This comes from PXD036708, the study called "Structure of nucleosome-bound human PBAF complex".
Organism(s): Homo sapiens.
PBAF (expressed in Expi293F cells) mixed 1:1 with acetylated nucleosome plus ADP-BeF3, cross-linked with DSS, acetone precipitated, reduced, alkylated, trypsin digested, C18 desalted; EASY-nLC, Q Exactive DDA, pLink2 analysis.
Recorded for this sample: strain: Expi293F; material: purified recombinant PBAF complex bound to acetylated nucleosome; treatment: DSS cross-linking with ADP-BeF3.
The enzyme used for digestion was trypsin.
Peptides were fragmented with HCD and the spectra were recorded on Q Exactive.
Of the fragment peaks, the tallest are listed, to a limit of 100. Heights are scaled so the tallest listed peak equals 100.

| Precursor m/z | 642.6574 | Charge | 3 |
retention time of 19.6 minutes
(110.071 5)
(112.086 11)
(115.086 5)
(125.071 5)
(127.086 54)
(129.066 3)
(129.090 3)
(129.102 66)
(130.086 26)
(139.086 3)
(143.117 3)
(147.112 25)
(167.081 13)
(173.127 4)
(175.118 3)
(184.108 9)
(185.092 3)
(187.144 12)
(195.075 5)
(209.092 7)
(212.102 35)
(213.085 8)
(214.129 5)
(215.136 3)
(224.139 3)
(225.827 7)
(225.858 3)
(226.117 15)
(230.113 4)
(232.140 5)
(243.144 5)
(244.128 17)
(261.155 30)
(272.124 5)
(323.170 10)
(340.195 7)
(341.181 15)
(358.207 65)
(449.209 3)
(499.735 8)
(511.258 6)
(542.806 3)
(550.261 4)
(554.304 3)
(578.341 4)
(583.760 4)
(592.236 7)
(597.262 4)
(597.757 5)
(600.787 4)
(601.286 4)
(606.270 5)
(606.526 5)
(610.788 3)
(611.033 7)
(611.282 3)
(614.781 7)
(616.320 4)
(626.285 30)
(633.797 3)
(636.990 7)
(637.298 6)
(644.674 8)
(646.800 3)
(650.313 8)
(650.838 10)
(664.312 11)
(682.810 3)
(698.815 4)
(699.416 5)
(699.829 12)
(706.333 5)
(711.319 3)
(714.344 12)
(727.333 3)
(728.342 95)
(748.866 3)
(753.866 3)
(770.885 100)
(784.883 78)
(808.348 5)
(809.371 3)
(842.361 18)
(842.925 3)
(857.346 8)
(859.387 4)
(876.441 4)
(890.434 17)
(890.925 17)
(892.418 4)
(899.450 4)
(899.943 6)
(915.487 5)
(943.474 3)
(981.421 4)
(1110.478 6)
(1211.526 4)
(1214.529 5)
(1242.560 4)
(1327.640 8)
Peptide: (+57.02)-RPAEDTDRETVAGIPNK
Assignment confidence: 0.75
Alternative assignments: RPAE(+57.02)DTDRETVAGIPNK [0.05]
Neutral mass: 1924.950 Da
Fragment annotation for the leading candidate:
- b13 2+, 728.342
- b14 2+, 784.883
- y1-H2O, 129.102
- y3, 358.207
- PN internal, 212.102
- y2, 261.155
- b5, 626.285
- y1-NH3, 130.086
- y1, 147.112
- b7, 842.361
- y2-NH3, 244.128
- b16 2+, 890.434
- y3-NH3, 341.181
- b12 2+, 699.829
- b11 2+, 664.312
- immonium R-NH3, 112.086
- y12 2+, 650.838
- PN-CO internal, 184.108
- b8 2+, 499.735
- y3-H2O, 340.195
- b10 2+, 614.781
- b9-NH3, 1110.478
- b4, 511.258
- b10-NH3 2+, 606.270
- y2-H2O, 243.144
- b1, 214.129
- b10-NH3, 1211.526
- y10 2+, 542.806
- b6, 727.333
- AG internal, 129.066